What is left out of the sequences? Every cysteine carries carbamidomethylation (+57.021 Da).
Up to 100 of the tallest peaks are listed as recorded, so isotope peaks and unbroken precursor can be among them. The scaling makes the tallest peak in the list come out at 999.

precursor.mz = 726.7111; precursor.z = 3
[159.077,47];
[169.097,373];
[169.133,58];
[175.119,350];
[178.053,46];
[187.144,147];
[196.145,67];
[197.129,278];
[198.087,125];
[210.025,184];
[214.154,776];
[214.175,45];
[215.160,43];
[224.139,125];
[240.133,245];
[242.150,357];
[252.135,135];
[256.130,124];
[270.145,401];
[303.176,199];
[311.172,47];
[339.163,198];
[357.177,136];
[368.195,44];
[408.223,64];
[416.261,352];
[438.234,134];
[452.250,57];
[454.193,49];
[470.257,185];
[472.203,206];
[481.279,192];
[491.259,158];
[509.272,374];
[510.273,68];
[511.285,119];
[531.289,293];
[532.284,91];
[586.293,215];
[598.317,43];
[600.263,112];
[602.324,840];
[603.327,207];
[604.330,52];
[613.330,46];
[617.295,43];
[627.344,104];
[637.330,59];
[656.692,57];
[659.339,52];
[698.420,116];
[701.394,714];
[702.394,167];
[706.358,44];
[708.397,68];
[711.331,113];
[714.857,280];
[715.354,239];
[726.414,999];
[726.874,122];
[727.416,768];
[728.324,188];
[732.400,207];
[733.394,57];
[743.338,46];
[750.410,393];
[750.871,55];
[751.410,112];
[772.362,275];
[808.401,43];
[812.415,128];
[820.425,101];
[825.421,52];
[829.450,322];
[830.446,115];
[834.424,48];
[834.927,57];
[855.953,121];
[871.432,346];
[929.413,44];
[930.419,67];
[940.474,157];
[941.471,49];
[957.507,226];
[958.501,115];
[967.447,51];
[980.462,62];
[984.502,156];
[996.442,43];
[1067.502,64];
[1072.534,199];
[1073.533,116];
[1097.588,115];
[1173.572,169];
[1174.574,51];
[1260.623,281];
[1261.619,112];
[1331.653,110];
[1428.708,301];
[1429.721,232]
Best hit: QIPATPAAPASTDQQVADLQR, 99%
Precursor mass error: +1.7 ppm | Explained intensity: 63% | Cleavages seen: 15 of 20 | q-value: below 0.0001 | Protein: Sec-independent protein translocase protein TatA (tatA, A0A9R0NZE8)
Annotation:
602.324  y5
214.154  a2
701.394  y6
270.145  internal PAT
750.410  b8
509.272  internal PATPAA
169.097  internal PA
242.150  b2
416.261  y3
175.119  y1
829.450  y7
1428.708  y13
531.289  y4
1260.623  y11
714.857  y13^2
240.133  internal PAA
715.354  y13^2 13C
1429.721  y13 13C
957.507  y8
603.327  y5 13C
732.400  b8-18
472.203  internal PASTD
303.176  y2
1072.534  y9
470.257  y8-18^2
1173.572  y10
702.394  y6 13C
940.474  y8-17
357.177  internal DLQ
252.135  internal PAT-18
438.234  internal PATPA
812.415  y7-17
224.139  b2-18
256.130  internal PAS
511.285  b5
1073.533  y9 13C
830.446  y7 13C
751.410  b8 13C
1261.619  y11 13C
600.263  internal PASTDQ
1331.653  y12
510.273  internal PATPAA 13C
408.223  internal PAAPA
733.394  b8-17
834.927  y16^2 13C
604.330  y5 13C2
825.421  y16-18^2
1174.574  y10 13C
941.471  y8-17 13C
834.424  y16^2
311.172  internal AAPA
159.077  internal AS
215.160  a2 13C

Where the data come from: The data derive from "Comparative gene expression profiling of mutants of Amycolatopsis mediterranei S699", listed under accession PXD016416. The sample is from Amycolatopsis mediterranei S699. Sample details: material: cells. Cleavage enzyme: trypsin. Run on Q Exactive.